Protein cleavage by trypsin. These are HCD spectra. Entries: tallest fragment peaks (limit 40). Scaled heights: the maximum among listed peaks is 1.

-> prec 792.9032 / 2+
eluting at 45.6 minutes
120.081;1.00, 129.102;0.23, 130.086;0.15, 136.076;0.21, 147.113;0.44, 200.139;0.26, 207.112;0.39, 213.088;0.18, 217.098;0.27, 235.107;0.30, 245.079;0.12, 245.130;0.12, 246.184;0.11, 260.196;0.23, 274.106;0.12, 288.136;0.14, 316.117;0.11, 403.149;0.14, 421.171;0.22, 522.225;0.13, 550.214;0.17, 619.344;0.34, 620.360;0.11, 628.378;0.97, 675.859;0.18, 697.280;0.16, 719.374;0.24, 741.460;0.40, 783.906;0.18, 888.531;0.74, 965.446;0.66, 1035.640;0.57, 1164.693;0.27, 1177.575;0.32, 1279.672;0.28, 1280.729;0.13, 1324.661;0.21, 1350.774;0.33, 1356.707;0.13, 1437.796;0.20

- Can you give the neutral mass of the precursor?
  1583.792 Da, calculated as (m/z − 1.00728) × 2.

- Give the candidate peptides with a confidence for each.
  - FSADEFFIPREVK [0.99]

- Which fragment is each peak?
  120.081: imm. F
129.102: y(1)-H2O
130.086: y(1)-NH3
147.113: y(1)
207.112: a(2)
217.098: b(2)-H2O
235.107: b(2)
245.079: int. DE
246.184: y(2)
274.106: int. SAD
288.136: b(3)-H2O
403.149: int. SADE
421.171: b(4)
550.214: b(5)
628.378: y(5)
675.859: y(11) 2+
697.280: b(6)
719.374: y(12) 2+
741.460: y(6)
783.906: precursor-H2O 2+
888.531: y(7)
1279.672: y(10)

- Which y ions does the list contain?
  y1, y2, y5, y6, y7, y10, y11 and y12.